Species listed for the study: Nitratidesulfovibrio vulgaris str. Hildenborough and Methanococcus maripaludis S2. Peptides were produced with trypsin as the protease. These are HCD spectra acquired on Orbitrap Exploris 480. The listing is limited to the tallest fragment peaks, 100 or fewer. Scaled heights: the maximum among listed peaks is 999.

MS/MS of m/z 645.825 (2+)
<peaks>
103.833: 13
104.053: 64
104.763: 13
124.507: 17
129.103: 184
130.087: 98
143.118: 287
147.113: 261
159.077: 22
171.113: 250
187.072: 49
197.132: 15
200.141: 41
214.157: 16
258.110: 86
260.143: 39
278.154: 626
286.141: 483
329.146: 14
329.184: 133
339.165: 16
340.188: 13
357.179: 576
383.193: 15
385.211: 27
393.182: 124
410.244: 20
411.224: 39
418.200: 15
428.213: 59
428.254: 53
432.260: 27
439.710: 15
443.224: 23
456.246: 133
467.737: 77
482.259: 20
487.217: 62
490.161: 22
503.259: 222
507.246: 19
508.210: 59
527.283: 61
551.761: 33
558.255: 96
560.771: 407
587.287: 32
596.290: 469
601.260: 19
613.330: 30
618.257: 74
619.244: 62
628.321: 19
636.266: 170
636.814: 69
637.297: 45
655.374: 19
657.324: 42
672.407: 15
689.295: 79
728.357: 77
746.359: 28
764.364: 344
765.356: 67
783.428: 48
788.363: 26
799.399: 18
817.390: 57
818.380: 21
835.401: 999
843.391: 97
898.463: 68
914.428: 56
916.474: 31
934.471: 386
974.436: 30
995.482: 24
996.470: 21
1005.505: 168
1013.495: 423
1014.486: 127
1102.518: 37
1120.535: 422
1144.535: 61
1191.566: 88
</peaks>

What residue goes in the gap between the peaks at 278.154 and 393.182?
The gap comes to 115.028. The residue that fits is aspartate (D), residue mass 115.027.

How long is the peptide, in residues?
Length: 12 residues.

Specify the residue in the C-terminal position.
The residue is lysine (K).

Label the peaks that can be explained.
147.113 [y1 +K] | 278.154 [y2 +M] | 393.182 [y3 +D] | 508.210 [y4 +D] | 636.266 [y5 +Q] | 764.364 [y6 +K] | 835.401 [y7 +A] | 418.200 [y7²⁺] | 934.471 [y8 +V] | 467.737 [y8²⁺] | 1005.505 [y9 +A] | 503.259 [y9²⁺] | 1120.535 [y10 +D] | 560.771 [y10²⁺] | 1191.566 [y11 +A] | 596.290 [y11²⁺] | 171.113 [b2 +VA] | 286.141 [b3 +D] | 357.179 [b4 +A] | 456.246 [b5 +V] | 527.283 [b6 +A] | 655.374 [b7 +K] | 898.463 [b9 +QD] | 1013.495 [b10 +D] | 507.246 [b10²⁺] | 1144.535 [b11 +M] | 129.103 [y1-H2O] | 130.087 [y1-NH3] | 260.143 [y2-H2O] | 618.257 [y5-H2O] | 619.244 [y5-NH3] | 746.359 [y6-H2O] | 817.390 [y7-H2O] | 818.380 [y7-NH3] | 1102.518 [y10-H2O] | 551.761 [y10-H2O²⁺] | 587.287 [y11-H2O²⁺] | 339.165 [b4-H2O] | 995.482 [b10-H2O] | 996.470 [b10-NH3] | 143.118 [a2] | 329.184 [a4] | 428.254 [a5] | 636.814 [precursor-H2O²⁺] | 159.077 [internal-AD-CO] | 187.072 [internal-AD] | 200.141 [internal-AK] | 258.110 [internal-ADA] | 443.224 [internal-AKQD] | 487.217 [internal-KQDD] | 490.161 [internal-QDDM] | 104.053 [imm. M]

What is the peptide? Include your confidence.
VADAVAKQDDMK, 0.99

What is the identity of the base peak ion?
The ion y7 accounts for m/z 835.401: the last 7 residues (AKQDDMK), charge 1+.

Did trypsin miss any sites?
1 in total, after K7.

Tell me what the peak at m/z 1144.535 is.
m/z 1144.535 = b11; the first 11 residues (VADAVAKQDDM), charge 1+.

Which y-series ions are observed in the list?
y1, y2, y3, y4, y5, y6, y7, y8, y9, y10 and y11.